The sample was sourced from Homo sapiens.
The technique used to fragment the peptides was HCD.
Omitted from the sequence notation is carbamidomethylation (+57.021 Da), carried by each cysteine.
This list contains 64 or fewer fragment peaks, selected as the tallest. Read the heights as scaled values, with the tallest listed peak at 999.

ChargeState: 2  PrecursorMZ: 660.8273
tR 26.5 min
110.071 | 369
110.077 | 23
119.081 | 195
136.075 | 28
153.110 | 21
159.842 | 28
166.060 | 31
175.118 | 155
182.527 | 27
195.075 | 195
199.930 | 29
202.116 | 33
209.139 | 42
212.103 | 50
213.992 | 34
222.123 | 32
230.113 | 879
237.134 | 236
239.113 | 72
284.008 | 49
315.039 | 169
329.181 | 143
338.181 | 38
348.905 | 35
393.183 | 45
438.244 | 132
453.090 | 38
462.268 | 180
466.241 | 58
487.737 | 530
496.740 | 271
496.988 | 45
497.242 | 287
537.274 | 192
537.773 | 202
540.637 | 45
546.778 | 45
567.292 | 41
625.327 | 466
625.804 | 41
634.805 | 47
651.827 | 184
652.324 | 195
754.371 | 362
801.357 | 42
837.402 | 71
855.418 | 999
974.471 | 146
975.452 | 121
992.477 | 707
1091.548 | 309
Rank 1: TQVHTEYSSLR
Confidence: confident
Modifications: none
Chemical formula: C56H89N17O20
Calculated monoisotopic mass: 1319.6470 Da
Error: -5.2 ppm
Cleavages seen: 7 of 10
Protein: 4-hydroxyphenylpyruvate dioxygenase (HPD, P32754)
Protein positions: 215-225
Neutral mass: 1319.640 Da
Assigned peaks:
| m/z | ion |
|---|---|
| 175.118 | y_1 |
| 462.268 | y_4 |
| 625.327 | y_5 |
| 754.371 | y_6 |
| 855.418 | y_7 |
| 992.477 | y_8 |
| 496.740 | y_8(2+) |
| 1091.548 | y_9 |
| 230.113 | b_2 |
| 329.181 | b_3 |
| 466.241 | b_4 |
| 567.292 | b_5 |
| 837.402 | y_7-H2O |
| 974.471 | y_8-H2O |
| 975.452 | y_8-NH3 |
| 487.737 | y_8-H2O(2+) |
| 537.274 | y_9-H2O(2+) |
| 212.103 | b_2-H2O |
| 202.116 | a_2 |
| 438.244 | a_4 |
| 651.827 | p-H2O(2+) |
| 652.324 | p-NH3(2+) |
| 209.139 | int(VH-CO) |
| 237.134 | int(VH) |
| 239.113 | int(HT) |
| 338.181 | int(VHT) |
| 110.071 | H immonium |
| 136.075 | Y immonium |
| 497.242 | y_8(2+) isotope |
| 537.773 | y_9-H2O(2+) isotope |